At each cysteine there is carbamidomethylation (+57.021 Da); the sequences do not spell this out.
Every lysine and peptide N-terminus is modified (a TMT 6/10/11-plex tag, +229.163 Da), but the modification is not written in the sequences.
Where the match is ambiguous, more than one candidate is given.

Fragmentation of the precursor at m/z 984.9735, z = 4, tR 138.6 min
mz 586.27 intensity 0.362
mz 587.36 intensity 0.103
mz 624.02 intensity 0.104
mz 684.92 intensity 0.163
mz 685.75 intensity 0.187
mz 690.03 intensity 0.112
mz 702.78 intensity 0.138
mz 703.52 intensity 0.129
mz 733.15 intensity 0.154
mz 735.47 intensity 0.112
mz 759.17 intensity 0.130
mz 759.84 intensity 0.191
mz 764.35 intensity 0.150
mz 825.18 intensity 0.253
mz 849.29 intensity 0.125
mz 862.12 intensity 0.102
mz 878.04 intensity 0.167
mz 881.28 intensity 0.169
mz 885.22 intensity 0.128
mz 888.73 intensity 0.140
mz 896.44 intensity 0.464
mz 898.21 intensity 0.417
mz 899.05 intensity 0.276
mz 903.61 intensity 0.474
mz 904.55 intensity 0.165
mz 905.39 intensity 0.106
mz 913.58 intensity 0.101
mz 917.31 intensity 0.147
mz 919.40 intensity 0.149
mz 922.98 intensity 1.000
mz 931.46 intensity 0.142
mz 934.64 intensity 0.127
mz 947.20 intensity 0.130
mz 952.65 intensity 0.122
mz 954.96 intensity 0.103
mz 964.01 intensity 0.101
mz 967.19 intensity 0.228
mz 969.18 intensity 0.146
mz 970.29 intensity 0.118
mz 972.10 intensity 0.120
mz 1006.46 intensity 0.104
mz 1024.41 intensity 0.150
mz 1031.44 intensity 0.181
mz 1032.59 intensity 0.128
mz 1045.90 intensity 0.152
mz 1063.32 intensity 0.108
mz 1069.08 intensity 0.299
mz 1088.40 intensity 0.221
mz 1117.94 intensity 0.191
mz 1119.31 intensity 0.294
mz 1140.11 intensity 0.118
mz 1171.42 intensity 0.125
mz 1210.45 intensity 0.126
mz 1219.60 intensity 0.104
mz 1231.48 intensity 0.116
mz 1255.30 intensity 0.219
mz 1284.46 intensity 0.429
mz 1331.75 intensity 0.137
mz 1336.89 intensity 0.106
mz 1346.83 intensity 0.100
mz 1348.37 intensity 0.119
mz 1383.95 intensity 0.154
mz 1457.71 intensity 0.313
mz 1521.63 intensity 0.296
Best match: ENSDLNEPYLLMLPVHAANSEQAFQYM(ox)GPDAAR
Est. probability: 0.90
Modified residues: oxidation on M27; Molecular formula: C169[13C]4H263N44[15N]O56S2; Calculated mass: 3935.8661 Da; Explained intensity: 28%; Protein match: Ankyrin repeat protein (PAPYR_10338, A0ABQ8U654); Taxon: Paratrimastix pyriformis
Peak identities: y6 at 586.27; y6+i at 587.36; y7 at 733.15; y8 at 896.44; y9 at 1024.41; b7 at 1031.44; b7+i at 1032.59; y20²⁺ or y29³⁺ at 1088.40; b18²⁺ at 1119.31; y10 at 1171.42; y22²⁺ or b20-H2O²⁺ at 1210.45; b20²⁺ at 1219.60; b21²⁺ at 1284.46; b22²⁺ at 1348.37; b23²⁺ at 1383.95; b24²⁺ at 1457.71

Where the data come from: The specimen is from Paratrimastix pyriformis. Conditions of this sample: material: cells; tmt channels: differential centrifugation subcellular fractions (LOPIT). Cleavage enzyme: trypsin. Recorded with CID fragmentation (instrument: Orbitrap Fusion). Fragment m/z values are accurate only to about 0.5.